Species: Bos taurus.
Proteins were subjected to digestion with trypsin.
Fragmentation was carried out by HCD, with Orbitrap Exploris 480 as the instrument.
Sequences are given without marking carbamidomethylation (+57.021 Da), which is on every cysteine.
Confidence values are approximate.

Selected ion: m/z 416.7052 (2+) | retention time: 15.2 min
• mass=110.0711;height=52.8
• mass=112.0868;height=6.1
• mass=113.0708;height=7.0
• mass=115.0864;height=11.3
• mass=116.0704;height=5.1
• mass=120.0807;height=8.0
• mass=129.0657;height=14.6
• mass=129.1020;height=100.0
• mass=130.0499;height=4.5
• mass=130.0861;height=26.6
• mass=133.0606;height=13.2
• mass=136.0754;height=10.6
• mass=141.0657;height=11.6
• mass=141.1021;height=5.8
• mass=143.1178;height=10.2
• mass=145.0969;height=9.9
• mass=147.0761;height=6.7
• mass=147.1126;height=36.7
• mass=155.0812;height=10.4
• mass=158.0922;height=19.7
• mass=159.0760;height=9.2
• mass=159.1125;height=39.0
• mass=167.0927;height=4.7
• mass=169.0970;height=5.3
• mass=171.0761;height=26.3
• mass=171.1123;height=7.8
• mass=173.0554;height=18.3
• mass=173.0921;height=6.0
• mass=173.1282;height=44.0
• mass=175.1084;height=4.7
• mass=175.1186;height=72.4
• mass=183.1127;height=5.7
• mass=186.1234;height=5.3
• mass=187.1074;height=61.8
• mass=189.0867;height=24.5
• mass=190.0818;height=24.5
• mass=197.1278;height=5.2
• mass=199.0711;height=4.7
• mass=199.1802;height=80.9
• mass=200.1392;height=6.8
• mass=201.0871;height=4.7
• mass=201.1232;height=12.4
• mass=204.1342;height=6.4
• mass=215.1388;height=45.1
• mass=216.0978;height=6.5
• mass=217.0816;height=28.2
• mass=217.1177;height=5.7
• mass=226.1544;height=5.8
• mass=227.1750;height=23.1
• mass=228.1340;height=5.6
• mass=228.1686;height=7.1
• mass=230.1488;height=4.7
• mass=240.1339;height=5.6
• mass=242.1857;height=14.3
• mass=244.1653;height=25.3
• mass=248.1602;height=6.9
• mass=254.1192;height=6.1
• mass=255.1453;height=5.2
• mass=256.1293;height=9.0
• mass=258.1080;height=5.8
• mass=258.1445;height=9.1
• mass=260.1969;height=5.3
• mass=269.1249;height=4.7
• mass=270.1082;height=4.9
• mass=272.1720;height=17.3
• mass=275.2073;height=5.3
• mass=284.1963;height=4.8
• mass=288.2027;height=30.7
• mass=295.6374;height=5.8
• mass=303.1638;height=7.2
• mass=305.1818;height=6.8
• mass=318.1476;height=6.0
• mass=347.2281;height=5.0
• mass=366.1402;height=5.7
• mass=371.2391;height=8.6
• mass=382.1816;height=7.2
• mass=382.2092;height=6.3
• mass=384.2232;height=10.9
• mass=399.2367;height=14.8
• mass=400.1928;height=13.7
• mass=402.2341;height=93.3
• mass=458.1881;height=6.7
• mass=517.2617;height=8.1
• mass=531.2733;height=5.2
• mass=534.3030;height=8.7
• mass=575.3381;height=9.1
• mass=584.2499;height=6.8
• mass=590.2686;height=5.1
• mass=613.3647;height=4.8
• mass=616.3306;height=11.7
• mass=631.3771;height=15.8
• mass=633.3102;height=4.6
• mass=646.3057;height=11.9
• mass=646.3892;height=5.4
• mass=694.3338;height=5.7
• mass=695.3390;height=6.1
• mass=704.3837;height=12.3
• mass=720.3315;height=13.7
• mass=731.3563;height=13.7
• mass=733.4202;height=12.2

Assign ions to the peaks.
y1+ +K = 147.1126, y2+ +T = 248.1602, y3+ +G = 305.1818, y4+ +P = 402.2341, y5+ +D = 517.2617, y6+ +V = 616.3306, y7+ +D = 731.3563, b2+ +TD = 217.0816, y1-H2O+ = 129.1020, y1-NH3+ = 130.0861, y2-H2O+ = 230.1488, y4-H2O+ = 384.2232, b2-H2O+ = 199.0711, a2+ = 189.0867

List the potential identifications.
TDVDPGTK
Estimated confidence: 0.99

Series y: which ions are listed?
y1, y2, y3, y4, y5, y6 and y7.

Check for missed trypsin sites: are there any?
Count: 0.

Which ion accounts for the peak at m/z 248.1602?
The ion y2+ accounts for m/z 248.1602: the last 2 residues (TK), charge 1+.